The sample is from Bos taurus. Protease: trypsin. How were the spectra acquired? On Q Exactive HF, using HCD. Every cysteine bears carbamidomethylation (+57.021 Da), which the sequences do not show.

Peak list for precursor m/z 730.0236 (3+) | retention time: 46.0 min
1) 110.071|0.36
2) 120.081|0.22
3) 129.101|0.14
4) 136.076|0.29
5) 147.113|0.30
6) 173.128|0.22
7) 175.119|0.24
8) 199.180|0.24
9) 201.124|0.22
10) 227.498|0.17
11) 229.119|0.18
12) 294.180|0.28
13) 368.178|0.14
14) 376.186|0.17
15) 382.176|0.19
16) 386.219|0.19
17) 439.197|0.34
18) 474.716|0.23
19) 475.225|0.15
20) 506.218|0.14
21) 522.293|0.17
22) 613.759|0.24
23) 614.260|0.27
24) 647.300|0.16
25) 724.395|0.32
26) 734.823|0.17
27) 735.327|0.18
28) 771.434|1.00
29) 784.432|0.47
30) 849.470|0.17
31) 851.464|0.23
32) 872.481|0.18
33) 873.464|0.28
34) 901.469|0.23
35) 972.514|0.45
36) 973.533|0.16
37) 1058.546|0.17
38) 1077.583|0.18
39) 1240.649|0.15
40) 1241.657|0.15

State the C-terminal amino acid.
It is lysine (K).

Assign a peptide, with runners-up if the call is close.
NTHATTHNAYDLEVVDIFK (confidence 99%)

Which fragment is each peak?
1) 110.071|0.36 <Imm-H>
2) 120.081|0.22 <Imm-F>
3) 129.101|0.14 <y1-H2O>
4) 136.076|0.29 <Imm-Y>
5) 147.113|0.30 <y1>
6) 173.128|0.22 <unknown>
7) 175.119|0.24 <unknown>
8) 199.180|0.24 <unknown>
9) 201.124|0.22 <unknown>
10) 227.498|0.17 <unknown>
11) 229.119|0.18 <unknown>
12) 294.180|0.28 <y2>
13) 368.178|0.14 <unknown>
14) 376.186|0.17 <DIF internal>
15) 382.176|0.19 <b7²⁺>
16) 386.219|0.19 <unknown>
17) 439.197|0.34 <b8²⁺>
18) 474.716|0.23 <b9²⁺>
19) 475.225|0.15 <unknown>
20) 506.218|0.14 <unknown>
21) 522.293|0.17 <y4>
22) 613.759|0.24 <b11²⁺>
23) 614.260|0.27 <b11²⁺ M+1>
24) 647.300|0.16 <unknown>
25) 724.395|0.32 <unknown>
26) 734.823|0.17 <b13²⁺>
27) 735.327|0.18 <b13²⁺ M+1>
28) 771.434|1.00 <unknown>
29) 784.432|0.47 <unknown>
30) 849.470|0.17 <y7>
31) 851.464|0.23 <unknown>
32) 872.481|0.18 <unknown>
33) 873.464|0.28 <unknown>
34) 901.469|0.23 <unknown>
35) 972.514|0.45 <unknown>
36) 973.533|0.16 <unknown>
37) 1058.546|0.17 <unknown>
38) 1077.583|0.18 <y9>
39) 1240.649|0.15 <y10>
40) 1241.657|0.15 <y10 M+1>

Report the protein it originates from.
Poly [ADP-ribose] polymerase 1 (PARP1, P18493), residues 822 to 840.

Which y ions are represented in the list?
y1, y2, y4, y7, y9 and y10.

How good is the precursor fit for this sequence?
Theoretical m/z = 730.0272, thus error = -4.9 ppm.